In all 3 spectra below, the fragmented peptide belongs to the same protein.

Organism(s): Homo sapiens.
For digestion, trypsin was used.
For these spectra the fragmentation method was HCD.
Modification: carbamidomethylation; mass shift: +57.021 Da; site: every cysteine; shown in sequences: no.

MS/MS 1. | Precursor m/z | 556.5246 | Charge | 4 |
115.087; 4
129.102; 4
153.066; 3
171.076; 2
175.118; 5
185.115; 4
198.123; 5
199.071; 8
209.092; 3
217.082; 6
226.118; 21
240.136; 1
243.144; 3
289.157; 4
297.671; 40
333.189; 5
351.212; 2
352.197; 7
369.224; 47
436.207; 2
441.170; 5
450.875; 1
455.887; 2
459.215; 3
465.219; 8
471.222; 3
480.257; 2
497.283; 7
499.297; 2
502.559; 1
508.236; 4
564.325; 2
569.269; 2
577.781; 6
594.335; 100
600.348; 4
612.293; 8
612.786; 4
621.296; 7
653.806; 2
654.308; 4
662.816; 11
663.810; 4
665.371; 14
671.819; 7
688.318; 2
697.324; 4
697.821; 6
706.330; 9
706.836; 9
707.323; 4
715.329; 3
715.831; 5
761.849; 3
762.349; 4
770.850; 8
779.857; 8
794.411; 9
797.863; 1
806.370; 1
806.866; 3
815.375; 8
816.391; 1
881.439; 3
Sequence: NKQKTPGNGDGGSTSEAPQPPR - 99%
Ion assignments:
115.087; 4 (unknown)
129.102; 4 (unknown)
153.066; 3 (unknown)
171.076; 2 (unknown)
175.118; 5 (y1)
185.115; 4 (y3++)
198.123; 5 (unknown)
199.071; 8 (int(SE-H2O))
209.092; 3 (unknown)
217.082; 6 (int(SE))
226.118; 21 (b2-NH3)
240.136; 1 (unknown)
243.144; 3 (b2)
289.157; 4 (y5-NH3++)
297.671; 40 (y5++)
333.189; 5 (y6++)
351.212; 2 (y3-H2O)
352.197; 7 (y3-NH3)
369.224; 47 (y3)
436.207; 2 (unknown)
441.170; 5 (int(PGNGD))
450.875; 1 (unknown)
455.887; 2 (unknown)
459.215; 3 (unknown)
465.219; 8 (unknown)
471.222; 3 (unknown)
480.257; 2 (y4-NH3)
497.283; 7 (y4)
499.297; 2 (b4)
502.559; 1 (unknown)
508.236; 4 (unknown)
564.325; 2 (unknown)
569.269; 2 (b12-NH3++)
577.781; 6 (b12++)
594.335; 100 (y5)
600.348; 4 (b5)
612.293; 8 (b13-H2O++)
612.786; 4 (b13-NH3++)
621.296; 7 (b13++)
653.806; 2 (unknown)
654.308; 4 (unknown)
662.816; 11 (b14-H2O++)
663.810; 4 (unknown)
665.371; 14 (y6)
671.819; 7 (b14++)
688.318; 2 (unknown)
697.324; 4 (unknown)
697.821; 6 (unknown)
706.330; 9 (b15-H2O++)
706.836; 9 (b15-H2O++ 13C)
707.323; 4 (unknown)
715.329; 3 (b15++)
715.831; 5 (b15++ 13C)
761.849; 3 (unknown)
762.349; 4 (unknown)
770.850; 8 (b16-H2O++)
779.857; 8 (b16++)
794.411; 9 (y7)
797.863; 1 (unknown)
806.370; 1 (b17-H2O++)
806.866; 3 (b17-NH3++)
815.375; 8 (b17++)
816.391; 1 (unknown)
881.439; 3 (y8)

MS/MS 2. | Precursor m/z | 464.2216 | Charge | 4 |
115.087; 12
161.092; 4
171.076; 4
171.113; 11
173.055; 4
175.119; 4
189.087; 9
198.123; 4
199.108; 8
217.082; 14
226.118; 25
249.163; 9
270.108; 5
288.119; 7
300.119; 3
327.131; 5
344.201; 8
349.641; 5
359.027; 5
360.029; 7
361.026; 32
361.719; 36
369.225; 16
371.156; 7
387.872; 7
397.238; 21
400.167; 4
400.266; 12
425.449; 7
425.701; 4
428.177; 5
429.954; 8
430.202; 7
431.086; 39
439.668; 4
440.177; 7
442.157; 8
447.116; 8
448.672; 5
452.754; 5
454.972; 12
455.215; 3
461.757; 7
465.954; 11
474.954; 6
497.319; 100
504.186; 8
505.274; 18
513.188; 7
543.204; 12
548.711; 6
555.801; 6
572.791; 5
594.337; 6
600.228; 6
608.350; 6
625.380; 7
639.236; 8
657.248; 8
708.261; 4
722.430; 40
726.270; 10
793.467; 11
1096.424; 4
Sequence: TPGN(deam)GDGGSTSEAPQPPRK - 99%
Ion assignments:
115.087; 12 (unknown)
161.092; 4 (int(ST-CO))
171.076; 4 (int(ST-H2O))
171.113; 11 (a2)
173.055; 4 (int(GN(deam)))
175.119; 4 (unknown)
189.087; 9 (int(ST))
198.123; 4 (int(PQ-CO))
199.108; 8 (b2)
217.082; 14 (int(SE))
226.118; 25 (int(PQ))
249.163; 9 (y4++)
270.108; 5 (int(PGN(deam)))
288.119; 7 (int(SEA))
300.119; 3 (unknown)
327.131; 5 (int(PGN(deam)G))
344.201; 8 (unknown)
349.641; 5 (unknown)
359.027; 5 (unknown)
360.029; 7 (unknown)
361.026; 32 (unknown)
361.719; 36 (y6++)
369.225; 16 (unknown)
371.156; 7 (b4)
387.872; 7 (unknown)
397.238; 21 (y7++)
400.167; 4 (unknown)
400.266; 12 (y3)
425.449; 7 (unknown)
425.701; 4 (unknown)
428.177; 5 (b5)
429.954; 8 (unknown)
430.202; 7 (unknown)
431.086; 39 (unknown)
439.668; 4 (unknown)
440.177; 7 (unknown)
442.157; 8 (int(PGN(deam)GD))
447.116; 8 (unknown)
448.672; 5 (unknown)
452.754; 5 (y8-H2O++)
454.972; 12 (unknown)
455.215; 3 (unknown)
461.757; 7 (y8++)
465.954; 11 (unknown)
474.954; 6 (unknown)
497.319; 100 (y4)
504.186; 8 (unknown)
505.274; 18 (y9++)
513.188; 7 (unknown)
543.204; 12 (b6)
548.711; 6 (unknown)
555.801; 6 (y10++)
572.791; 5 (unknown)
594.337; 6 (unknown)
600.228; 6 (b7)
608.350; 6 (y5-NH3)
625.380; 7 (y5)
639.236; 8 (b8-H2O)
657.248; 8 (b8)
708.261; 4 (unknown)
722.430; 40 (y6)
726.270; 10 (b9-H2O)
793.467; 11 (y7)
1096.424; 4 (unknown)

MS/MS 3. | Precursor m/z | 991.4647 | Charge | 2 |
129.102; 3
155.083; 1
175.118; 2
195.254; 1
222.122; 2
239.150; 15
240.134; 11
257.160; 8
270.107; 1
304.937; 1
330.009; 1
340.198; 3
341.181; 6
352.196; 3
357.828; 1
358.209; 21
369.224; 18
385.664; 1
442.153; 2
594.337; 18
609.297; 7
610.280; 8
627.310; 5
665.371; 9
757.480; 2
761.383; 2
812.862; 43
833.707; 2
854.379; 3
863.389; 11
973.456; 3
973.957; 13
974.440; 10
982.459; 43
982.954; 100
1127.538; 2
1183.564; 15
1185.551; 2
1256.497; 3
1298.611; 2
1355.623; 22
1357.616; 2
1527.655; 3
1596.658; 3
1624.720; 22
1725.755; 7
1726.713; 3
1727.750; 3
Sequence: QKTPGN(deam)GDGGSTSEAPQPPR - 99%
Ion assignments:
129.102; 3 (unknown)
155.083; 1 (int(PG))
175.118; 2 (y1)
195.254; 1 (unknown)
222.122; 2 (unknown)
239.150; 15 (b2-H2O)
240.134; 11 (b2-NH3)
257.160; 8 (b2)
270.107; 1 (int(PGN(deam)))
304.937; 1 (unknown)
330.009; 1 (unknown)
340.198; 3 (b3-H2O)
341.181; 6 (b3-NH3)
352.196; 3 (y3-NH3)
357.828; 1 (unknown)
358.209; 21 (b3)
369.224; 18 (y3)
385.664; 1 (unknown)
442.153; 2 (int(PGN(deam)GD))
594.337; 18 (y5)
609.297; 7 (b6-H2O)
610.280; 8 (b6-NH3)
627.310; 5 (b6)
665.371; 9 (y6)
757.480; 2 (unknown)
761.383; 2 (unknown)
812.862; 43 (y17++)
833.707; 2 (unknown)
854.379; 3 (y18-H2O++)
863.389; 11 (y18++)
973.456; 3 (unknown)
973.957; 13 (unknown)
974.440; 10 (unknown)
982.459; 43 (p-H2O++)
982.954; 100 (p-NH3++)
1127.538; 2 (unknown)
1183.564; 15 (y12)
1185.551; 2 (unknown)
1256.497; 3 (unknown)
1298.611; 2 (y13)
1355.623; 22 (y14)
1357.616; 2 (unknown)
1527.655; 3 (y16)
1596.658; 3 (b17-NH3)
1624.720; 22 (y17)
1725.755; 7 (y18)
1726.713; 3 (unknown)
1727.750; 3 (unknown)

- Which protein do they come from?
  Mortality factor 4-like protein 2 (MORF4L2, Q15014).

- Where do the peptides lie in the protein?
  NKQKTPGNGDGGSTSEAPQPPR (78-99), QKTPGNGDGGSTSEAPQPPR (80-99), TPGNGDGGSTSEAPQPPRK (82-100).

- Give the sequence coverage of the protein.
  23/288 residues (8%).